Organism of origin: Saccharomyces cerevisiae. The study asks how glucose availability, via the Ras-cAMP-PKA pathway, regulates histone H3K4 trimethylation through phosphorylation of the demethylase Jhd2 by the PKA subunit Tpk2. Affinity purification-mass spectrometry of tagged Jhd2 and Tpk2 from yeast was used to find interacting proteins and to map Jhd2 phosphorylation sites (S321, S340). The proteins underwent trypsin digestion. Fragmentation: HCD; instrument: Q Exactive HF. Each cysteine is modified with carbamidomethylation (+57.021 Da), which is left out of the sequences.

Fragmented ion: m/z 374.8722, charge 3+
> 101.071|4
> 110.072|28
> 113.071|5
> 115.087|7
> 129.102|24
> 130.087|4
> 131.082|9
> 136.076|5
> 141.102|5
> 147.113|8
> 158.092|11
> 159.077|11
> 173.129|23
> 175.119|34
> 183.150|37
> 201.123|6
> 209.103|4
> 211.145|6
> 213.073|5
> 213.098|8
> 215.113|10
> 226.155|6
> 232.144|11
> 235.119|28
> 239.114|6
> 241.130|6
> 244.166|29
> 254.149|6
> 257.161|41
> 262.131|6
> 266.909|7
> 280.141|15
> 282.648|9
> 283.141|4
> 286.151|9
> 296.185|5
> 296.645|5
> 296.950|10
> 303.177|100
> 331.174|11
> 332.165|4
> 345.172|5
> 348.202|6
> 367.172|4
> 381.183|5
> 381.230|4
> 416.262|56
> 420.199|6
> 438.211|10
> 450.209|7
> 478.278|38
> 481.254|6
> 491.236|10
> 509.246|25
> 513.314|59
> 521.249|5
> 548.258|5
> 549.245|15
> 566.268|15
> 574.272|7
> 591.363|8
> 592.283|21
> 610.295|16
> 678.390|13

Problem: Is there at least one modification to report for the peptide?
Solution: Nope.

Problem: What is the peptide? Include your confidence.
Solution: AAHTGATPIAGR, high

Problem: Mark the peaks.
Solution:
m/z 110.072: immonium H
m/z 115.087: a2
m/z 131.082: TG-CO internal
m/z 158.092: y1-NH3
m/z 159.077: TG internal
m/z 175.119: y1
m/z 183.150: PI-CO internal
m/z 209.103: AH internal
m/z 211.145: PI internal
m/z 215.113: y2-NH3
m/z 239.114: HT internal
m/z 257.161: y5^2
m/z 262.131: b3-H2O
m/z 280.141: b3
m/z 286.151: y3-NH3
m/z 296.645: b7-H2O^2
m/z 303.177: y3
m/z 345.172: b8-H2O^2
m/z 367.172: AHTG internal
m/z 416.262: y4
m/z 420.199: b5-H2O
m/z 438.211: b5
m/z 481.254: a6
m/z 491.236: b6-H2O
m/z 509.246: b6
m/z 513.314: y5
m/z 592.283: b7-H2O
m/z 610.295: b7